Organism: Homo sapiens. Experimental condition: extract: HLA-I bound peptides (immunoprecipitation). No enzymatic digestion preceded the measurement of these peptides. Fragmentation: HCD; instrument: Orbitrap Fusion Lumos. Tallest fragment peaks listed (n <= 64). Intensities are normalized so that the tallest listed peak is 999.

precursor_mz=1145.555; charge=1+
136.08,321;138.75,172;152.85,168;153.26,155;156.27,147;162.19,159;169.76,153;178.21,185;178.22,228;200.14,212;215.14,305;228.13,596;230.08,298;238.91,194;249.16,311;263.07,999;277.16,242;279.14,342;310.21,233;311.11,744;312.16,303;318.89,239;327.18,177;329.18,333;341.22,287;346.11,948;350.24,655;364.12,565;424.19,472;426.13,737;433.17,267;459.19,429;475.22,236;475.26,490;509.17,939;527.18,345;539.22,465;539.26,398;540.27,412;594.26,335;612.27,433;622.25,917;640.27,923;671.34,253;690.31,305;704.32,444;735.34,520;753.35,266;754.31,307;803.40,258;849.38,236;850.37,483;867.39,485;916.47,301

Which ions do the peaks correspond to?
b2	277.16
b3	424.19
b4	539.22
b5	640.27
b6	753.35
b7	867.39
b4-CH4SO	475.22
b5-H2O	622.25
b6-H2O	735.34
b7-CH4SO	803.40
b7-H2O	849.38
b7-NH3	850.37
b8-CH4SO	916.47
a2	249.16
a5	612.27
internal TLN	329.18
internal LNI	341.22
internal M[+15.9949]DT-H2O	346.11
internal M[+15.9949]DT	364.12
internal YM[+15.9949]D	426.13
internal YM[+15.9949]DT	527.18
immonium Y	136.08

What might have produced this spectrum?
IYM[+15.9949]DTLNIF
Match probability: 99%

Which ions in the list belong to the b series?
b2, b3, b4, b5, b6 and b7.